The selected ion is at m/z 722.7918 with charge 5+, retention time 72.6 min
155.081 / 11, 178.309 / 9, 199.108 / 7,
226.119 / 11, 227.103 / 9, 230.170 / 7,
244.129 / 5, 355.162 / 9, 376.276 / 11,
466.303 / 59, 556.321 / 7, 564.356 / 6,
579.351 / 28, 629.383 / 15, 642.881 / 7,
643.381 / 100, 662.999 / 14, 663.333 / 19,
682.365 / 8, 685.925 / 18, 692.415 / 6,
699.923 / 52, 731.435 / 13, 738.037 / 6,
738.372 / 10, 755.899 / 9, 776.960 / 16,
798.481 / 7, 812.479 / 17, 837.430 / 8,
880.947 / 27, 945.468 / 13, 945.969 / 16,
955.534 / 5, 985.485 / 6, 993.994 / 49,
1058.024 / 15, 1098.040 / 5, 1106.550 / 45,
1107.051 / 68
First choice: (tmt)-SGISK(tmt)PEQIPGAPESYFHDRPIITQNNR (99%)
Modified residues: a TMT 6/10/11-plex tag on the N-terminus and a TMT 6/10/11-plex tag on K5
Elemental formula: C154[13C]8H255N43[15N]2O48
Monoisotopic mass: 3608.9105 Da
Precursor error: +3.3 ppm
Cleavages seen: 14 of 27
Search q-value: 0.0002
Observed mass: 3608.923 Da
Residues whose order the peaks leave open: S1-K5, P6-E7, H18-D19, P21-R28
Matched peaks: 155.08 -> internal PG, 199.11 -> internal PE-28, 226.12 -> internal PGA, 227.10 -> internal PE, 230.17 -> tag ion, 355.16 -> internal PEQ, 466.30 -> b(5)^2, 556.32 -> y(9)^2, 579.35 -> b(7)^2, 643.38 -> b(8)^2, 663.00 -> y(16)^3, 663.33 -> y(16)^3+i, 682.37 -> y(11)^2, 699.92 -> b(9)^2, 738.04 -> y(19)^3, 738.37 -> y(19)^3+i, 755.90 -> y(12)^2, 776.96 -> b(11)^2, 812.48 -> b(12)^2, 837.43 -> y(13)^2, 880.95 -> y(14)^2, 945.47 -> y(15)^2, 945.97 -> y(15)^2+i, 955.53 -> y(8), 985.49 -> y(16)-17^2, 993.99 -> y(16)^2, 1058.02 -> y(18)^2, 1098.04 -> y(19)-17^2, 1106.55 -> y(19)^2, 1107.05 -> y(19)^2+i

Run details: The sample was obtained from Arabidopsis thaliana. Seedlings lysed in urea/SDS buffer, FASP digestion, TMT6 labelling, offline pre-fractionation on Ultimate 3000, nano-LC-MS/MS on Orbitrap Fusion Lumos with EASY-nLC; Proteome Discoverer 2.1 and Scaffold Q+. The sample: strain: Col-4; material: seedlings; genotype: wild type; medium: half-strength Murashige and Skoog, 1% sucrose, agar; fraction: 5. Proteolysis: trypsin. Recorded with HCD fragmentation (instrument: Orbitrap Fusion Lumos).